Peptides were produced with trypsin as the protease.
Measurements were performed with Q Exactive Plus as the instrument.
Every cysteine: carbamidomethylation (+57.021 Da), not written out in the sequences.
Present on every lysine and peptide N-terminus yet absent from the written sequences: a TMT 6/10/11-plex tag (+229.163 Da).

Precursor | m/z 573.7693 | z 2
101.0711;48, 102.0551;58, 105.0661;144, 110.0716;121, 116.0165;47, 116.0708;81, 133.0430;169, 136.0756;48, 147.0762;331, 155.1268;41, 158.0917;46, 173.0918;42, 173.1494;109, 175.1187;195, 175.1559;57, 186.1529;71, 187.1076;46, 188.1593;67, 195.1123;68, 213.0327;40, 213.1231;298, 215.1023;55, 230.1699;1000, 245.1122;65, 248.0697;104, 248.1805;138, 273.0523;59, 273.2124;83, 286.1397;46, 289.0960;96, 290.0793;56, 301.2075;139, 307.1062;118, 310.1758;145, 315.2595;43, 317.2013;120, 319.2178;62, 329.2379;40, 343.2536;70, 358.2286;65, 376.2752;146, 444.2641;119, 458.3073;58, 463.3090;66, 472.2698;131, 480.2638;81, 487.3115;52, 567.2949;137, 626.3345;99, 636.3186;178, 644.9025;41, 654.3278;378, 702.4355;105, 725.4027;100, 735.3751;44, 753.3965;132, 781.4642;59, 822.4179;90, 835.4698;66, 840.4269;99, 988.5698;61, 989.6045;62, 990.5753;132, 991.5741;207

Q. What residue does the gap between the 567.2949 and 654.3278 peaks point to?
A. Subtraction gives 87.0329, which matches the residue mass of serine (S) (87.0320).

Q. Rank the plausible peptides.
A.
1. SYSSVSCQ (99%)

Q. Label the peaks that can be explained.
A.
y1	147.0762
y2	307.1062
b1	317.2013
b2	480.2638
b3	567.2949
b4	654.3278
b5	753.3965
b6	840.4269
y2-H2O	289.0960
y2-NH3	290.0793
b4-H2O	636.3186
b6-H2O	822.4179
a4	626.3345
a5	725.4027
immonium Q	101.0711
immonium C(cam)	133.0430
immonium Y	136.0756
intact tag	230.1699

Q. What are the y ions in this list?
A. y1 and y2.

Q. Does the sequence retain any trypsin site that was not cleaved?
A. Zero missed sites.

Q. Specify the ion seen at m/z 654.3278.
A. The m/z 654.3278 peak is b4, meaning the first 4 residues (SYSS), charge 1+.